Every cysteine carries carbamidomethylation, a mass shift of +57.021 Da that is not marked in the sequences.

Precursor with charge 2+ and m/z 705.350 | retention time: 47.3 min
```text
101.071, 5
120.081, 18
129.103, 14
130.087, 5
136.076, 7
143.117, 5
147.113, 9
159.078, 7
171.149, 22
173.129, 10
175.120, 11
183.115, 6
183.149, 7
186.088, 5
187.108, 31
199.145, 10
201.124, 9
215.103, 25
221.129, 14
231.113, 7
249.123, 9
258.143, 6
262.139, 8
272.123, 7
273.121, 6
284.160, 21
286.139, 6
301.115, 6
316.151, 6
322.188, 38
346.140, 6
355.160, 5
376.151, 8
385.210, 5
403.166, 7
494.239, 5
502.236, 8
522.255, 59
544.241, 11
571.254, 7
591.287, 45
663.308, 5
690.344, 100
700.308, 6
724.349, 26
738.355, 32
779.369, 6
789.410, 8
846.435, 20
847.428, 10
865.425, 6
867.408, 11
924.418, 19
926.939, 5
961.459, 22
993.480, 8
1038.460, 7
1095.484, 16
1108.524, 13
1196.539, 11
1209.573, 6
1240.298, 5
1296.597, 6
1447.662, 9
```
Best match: LSTFDGVPAPYDK
Posterior probability: 99%
Chemical formula: C65H96N14O21
Intensity explained: 43%
Backbone bonds with an ion: 10 of 12
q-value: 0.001
Protein: 60S ribosomal protein L13a (CAUS1442_LOCUS9532, A0A7R9ZPD1)
Neutral mass: 1408.685 Da
Explained peaks:
- 147.113: y1
- 262.139: y2
- 522.255: y4
- 690.344: y6
- 789.410: y7
- 846.435: y8
- 961.459: y9
- 1108.524: y10
- 1209.573: y11
- 1296.597: y12
- 201.124: b2
- 129.103: y1-H2O
- 130.087: y1-NH3
- 183.115: b2-H2O
- 284.160: b3-H2O
- 173.129: a2
- 272.123: int. DGV
- 376.151: int. PYD
- 544.241: int. PAPYD
- 120.081: imm F
- 136.076: imm Y

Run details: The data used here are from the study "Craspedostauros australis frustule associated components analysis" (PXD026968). Sample organism: Craspedostauros australis. Sample conditions: material: frustule (cell wall) extract. Enzyme: trypsin. Measured on Q Exactive HF.